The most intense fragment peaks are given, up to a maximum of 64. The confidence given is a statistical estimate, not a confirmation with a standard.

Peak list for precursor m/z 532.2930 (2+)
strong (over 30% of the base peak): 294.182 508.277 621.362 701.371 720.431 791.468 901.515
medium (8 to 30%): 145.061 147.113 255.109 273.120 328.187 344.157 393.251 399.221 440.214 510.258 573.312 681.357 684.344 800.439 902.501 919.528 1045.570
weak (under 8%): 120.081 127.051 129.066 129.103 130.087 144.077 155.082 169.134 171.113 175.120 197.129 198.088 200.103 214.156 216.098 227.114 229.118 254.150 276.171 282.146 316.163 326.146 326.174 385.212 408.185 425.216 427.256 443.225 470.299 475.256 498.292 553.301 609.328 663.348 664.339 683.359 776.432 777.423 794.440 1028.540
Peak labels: imm. F (120.081); b2-H2O (127.051); y1-H2O (129.103); y1-NH3 (130.087); b2 (145.061); y1 (147.113); int AV (171.113); int SQ-H2O (198.088); int QA (200.103); int SQ (216.098); int LD (229.118); b3-H2O (255.109); b3 (273.120); y2-H2O (276.171); y2 (294.182); a4 (316.163); b4-H2O (326.146); int VLD (328.187); b4 (344.157); y3 (393.251); b5-H2O (425.216); int VLDV (427.256); b5 (443.225); int LDVF (475.256); y4 (508.277); y5 (621.362); y6 (720.431); y7 (791.468); y8-H2O (901.515); y8-NH3 (902.501); y8 (919.528)
Assignment: GSQAVLDVFK (prob. 0.99)
Mods: none
Monoisotopic mass: 1062.5710 Da
Precursor error: +0.5 ppm
Intensity explained: 71%
Source protein: Protein disulfide-isomerase A5 (LOC113493919, A0A7E5VHF2)
Measured neutral mass: 1062.571 Da

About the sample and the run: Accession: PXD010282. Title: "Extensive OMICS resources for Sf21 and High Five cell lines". Organisms in this study: Spodoptera frugiperda and Trichoplusia ni. The sample: strain: High Five; material: cells; extract: tryptic peptides, high pH reversed-phase prefractionated; method: MaxQuant Andromeda peak list, HCD FTMS. The peptides result from digestion with trypsin. Peaks come from MaxQuant's processed lists, in which most multiply charged fragments are given as 1+.